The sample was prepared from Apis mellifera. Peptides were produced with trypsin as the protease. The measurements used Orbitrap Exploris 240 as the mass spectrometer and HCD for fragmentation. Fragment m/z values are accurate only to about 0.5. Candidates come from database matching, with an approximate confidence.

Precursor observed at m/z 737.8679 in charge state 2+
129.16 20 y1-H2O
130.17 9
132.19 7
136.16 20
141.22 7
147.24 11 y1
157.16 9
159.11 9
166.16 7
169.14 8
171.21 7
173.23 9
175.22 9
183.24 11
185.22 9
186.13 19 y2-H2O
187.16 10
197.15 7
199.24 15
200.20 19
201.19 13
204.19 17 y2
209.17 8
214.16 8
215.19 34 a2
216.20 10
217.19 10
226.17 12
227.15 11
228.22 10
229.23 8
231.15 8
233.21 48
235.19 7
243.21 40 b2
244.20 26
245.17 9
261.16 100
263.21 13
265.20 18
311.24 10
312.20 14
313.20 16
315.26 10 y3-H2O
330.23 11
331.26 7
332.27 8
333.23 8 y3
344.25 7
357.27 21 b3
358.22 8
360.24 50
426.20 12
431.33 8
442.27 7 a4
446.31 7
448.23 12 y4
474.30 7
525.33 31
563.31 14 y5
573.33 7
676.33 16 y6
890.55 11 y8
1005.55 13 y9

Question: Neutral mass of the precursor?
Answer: Computed: 1473.721 Da. Method: (m/z − 1.00728) × 2.

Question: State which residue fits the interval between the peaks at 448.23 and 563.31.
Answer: Gap of 115.08 observed, consistent with residue mass 115.03 for aspartate (D).

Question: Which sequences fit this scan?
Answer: IENIDTIIDDEGK (99%)

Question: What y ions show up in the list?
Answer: y1, y2, y3, y4, y5, y6, y8 and y9.